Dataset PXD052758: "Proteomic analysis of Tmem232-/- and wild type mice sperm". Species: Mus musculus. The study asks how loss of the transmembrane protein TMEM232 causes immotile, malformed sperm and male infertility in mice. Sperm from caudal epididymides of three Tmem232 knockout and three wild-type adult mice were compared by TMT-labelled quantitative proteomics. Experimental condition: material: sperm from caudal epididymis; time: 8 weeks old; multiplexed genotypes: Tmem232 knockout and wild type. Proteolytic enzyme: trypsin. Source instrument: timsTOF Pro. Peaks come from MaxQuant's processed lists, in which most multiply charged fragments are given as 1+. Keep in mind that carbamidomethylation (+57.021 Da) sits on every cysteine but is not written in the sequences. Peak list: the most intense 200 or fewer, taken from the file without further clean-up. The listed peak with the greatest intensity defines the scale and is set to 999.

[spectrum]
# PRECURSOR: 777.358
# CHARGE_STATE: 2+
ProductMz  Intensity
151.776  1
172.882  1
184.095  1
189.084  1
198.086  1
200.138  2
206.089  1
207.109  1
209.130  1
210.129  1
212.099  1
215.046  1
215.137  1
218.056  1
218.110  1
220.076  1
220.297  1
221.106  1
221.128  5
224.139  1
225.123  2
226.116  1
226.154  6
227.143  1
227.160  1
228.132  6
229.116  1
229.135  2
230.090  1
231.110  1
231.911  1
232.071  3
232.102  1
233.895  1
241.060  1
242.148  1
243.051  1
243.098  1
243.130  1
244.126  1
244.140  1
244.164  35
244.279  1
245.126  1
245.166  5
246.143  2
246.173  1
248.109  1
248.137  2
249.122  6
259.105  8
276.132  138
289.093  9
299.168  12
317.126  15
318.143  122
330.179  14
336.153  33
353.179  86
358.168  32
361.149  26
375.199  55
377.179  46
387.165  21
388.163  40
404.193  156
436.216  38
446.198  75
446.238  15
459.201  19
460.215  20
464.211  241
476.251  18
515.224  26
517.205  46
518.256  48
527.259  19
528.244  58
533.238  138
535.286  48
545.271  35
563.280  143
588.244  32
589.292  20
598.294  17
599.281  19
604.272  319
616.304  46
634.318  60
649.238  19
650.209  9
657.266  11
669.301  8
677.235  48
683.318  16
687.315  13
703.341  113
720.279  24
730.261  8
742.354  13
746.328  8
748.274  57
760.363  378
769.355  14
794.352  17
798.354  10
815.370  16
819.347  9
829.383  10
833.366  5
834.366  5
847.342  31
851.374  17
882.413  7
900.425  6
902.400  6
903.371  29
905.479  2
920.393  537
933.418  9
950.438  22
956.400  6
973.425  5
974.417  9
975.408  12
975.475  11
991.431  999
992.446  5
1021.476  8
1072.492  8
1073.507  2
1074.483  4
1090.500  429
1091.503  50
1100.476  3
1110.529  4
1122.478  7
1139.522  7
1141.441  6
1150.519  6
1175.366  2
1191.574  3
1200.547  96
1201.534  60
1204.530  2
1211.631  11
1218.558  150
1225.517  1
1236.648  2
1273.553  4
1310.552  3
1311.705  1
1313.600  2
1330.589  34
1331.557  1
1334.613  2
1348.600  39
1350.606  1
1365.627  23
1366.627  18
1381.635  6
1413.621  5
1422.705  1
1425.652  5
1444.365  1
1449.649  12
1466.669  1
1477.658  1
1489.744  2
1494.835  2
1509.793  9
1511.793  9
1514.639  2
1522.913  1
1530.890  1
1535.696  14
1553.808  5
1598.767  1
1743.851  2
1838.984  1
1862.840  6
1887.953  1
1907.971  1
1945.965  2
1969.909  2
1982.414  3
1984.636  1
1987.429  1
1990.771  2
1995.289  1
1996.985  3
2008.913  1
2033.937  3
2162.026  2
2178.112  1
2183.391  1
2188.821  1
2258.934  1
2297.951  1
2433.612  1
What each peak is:
244.164  y2 +PK
404.193  y3 +C
533.238  y4 +E
604.272  y5 +A
703.341  y6 +V
760.363  y7 +G
920.393  y8 +C
991.431  y9 +A
1090.500  y10 +V
1218.558  y11 +Q
1365.627  y12 +F
683.318  y12(2+)
1466.669  y13 +T
189.084  b2 +ST
336.153  b3 +F
464.211  b4 +Q
563.280  b5 +V
634.318  b6 +A
794.352  b7 +C
851.374  b8 +G
950.438  b9 +V
1021.476  b10 +A
1150.519  b11 +E
1310.552  b12 +C
226.154  y2-H2O
387.165  y3-NH3
515.224  y4-H2O
742.354  y7-H2O
903.371  y8-NH3
973.425  y9-H2O
1072.492  y10-H2O
1200.547  y11-H2O
1201.534  y11-NH3
1348.600  y12-NH3
1449.649  y13-NH3
318.143  b3-H2O
446.198  b4-H2O
545.271  b5-H2O
616.304  b6-H2O
833.366  b8-H2O
933.418  b9-NH3
436.216  a4
535.286  a5
200.138  QV-CO internal
221.128  TF-CO internal
228.132  QV internal
231.110  TF-H2O internal
248.137  FQ-CO internal
249.122  TF internal
276.132  FQ internal
299.168  QVA internal
317.126  CGV internal
375.199  FQV internal
377.179  TFQ internal
388.163  VACG internal
446.238  FQVA internal
459.201  QVAC internal
476.251  TFQV internal
227.160  y2-H2O+i
229.135  QV internal+i
245.166  y2+i
834.366  b8-H2O+i
1091.503  y10+i
1366.627  y12+i
Best candidate: STFQVACGVAECPK
Reliability: confident
Mods: only the fixed ones
Calculated monoisotopic mass: 1552.7014 Da
Bond coverage: 12 of 13
Species: Mus musculus
Observed mass: 1552.701 Da